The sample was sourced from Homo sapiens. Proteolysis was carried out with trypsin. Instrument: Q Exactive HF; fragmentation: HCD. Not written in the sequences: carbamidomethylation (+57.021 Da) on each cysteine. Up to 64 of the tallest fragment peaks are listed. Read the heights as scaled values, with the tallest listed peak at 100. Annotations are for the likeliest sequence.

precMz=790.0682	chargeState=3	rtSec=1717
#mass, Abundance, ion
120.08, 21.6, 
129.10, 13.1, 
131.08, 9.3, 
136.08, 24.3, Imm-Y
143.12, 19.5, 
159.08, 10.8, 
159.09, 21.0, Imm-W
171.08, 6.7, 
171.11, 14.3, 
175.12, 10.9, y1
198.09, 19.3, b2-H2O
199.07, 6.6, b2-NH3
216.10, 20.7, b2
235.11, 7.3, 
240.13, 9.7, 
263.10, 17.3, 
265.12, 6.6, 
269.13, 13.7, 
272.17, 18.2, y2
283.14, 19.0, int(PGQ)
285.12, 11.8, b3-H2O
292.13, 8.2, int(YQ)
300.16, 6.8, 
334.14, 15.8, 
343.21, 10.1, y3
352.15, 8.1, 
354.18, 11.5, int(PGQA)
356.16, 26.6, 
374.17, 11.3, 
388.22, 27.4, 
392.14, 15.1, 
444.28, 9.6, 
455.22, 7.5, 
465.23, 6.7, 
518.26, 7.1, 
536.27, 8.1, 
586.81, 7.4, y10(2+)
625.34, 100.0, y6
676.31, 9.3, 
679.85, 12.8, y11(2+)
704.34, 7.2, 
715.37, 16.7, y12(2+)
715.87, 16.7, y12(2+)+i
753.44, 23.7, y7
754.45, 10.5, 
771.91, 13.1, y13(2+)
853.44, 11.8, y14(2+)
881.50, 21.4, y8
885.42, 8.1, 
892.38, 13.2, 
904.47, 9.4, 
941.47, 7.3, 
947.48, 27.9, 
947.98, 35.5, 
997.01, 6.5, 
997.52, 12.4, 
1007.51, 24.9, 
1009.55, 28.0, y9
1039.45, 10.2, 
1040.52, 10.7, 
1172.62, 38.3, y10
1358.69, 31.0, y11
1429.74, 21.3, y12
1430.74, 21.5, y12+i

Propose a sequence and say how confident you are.
SQSVSSSYLAWYQQKPGQAPR
Match confidence: 90%

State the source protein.
Immunoglobulin kappa variable 3-20 (IGKV3-20, P01619), residues 46 to 66.

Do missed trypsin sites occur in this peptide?
No missed sites.

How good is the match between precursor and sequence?
The error is +9.3 ppm, given a calculated m/z of 790.0609.

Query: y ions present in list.
y1, y2, y3, y6, y7, y8, y9, y10, y11, y12, y13 and y14.